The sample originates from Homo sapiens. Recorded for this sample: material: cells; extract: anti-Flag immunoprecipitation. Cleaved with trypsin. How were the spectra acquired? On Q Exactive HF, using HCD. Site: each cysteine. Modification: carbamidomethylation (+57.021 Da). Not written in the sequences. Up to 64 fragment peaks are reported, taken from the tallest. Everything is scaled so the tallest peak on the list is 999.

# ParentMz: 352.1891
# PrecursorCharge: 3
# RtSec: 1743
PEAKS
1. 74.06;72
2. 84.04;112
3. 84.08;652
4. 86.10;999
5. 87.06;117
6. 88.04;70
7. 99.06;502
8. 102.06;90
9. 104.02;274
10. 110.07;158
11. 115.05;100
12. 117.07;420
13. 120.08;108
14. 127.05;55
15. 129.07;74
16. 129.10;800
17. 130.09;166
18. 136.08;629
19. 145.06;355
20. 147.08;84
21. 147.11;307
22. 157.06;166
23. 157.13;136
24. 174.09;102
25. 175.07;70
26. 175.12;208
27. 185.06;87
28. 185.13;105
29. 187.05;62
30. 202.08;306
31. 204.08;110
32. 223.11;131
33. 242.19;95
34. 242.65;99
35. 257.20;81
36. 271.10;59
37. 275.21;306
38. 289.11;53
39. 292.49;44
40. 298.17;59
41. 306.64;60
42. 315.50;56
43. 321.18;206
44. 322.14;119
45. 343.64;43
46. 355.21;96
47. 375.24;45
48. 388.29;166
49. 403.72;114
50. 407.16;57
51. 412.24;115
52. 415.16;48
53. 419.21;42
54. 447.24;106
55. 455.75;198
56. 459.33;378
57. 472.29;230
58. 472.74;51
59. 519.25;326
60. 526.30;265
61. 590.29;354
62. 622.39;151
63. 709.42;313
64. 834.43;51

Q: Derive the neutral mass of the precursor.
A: Neutral mass = 3 × (m/z − 1.00728) = 1053.545 Da.

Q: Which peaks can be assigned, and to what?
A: 74.06: y1 2+, 84.08: immonium K-NH3, 86.10: immonium L/I, 87.06: immonium N, 117.07: a2, 127.05: b2-H2O, 129.10: y1-H2O, 130.09: y1-NH3, 136.08: immonium Y, 145.06: b2, 147.08: internal SS-CO, 147.11: y1, 157.06: internal SS-H2O, 157.13: internal AI-CO, 174.09: internal SN-CO, 175.07: internal SS, 185.13: internal AI, 202.08: internal SN, 242.19: internal IK, 257.20: y2-H2O, 271.10: internal SSN-H2O, 275.21: y2, 289.11: internal SSN, 322.14: internal SYA, 355.21: y6 2+, 388.29: y3, 403.72: y7-NH3 2+, 412.24: y7 2+, 415.16: b5-H2O, 447.24: y8-NH3 2+, 455.75: y8 2+, 459.33: y4, 622.39: y5, 709.42: y6

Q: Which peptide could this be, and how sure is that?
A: GSSNSYAIKK
Est. probability: 0.99
Competing matches: none found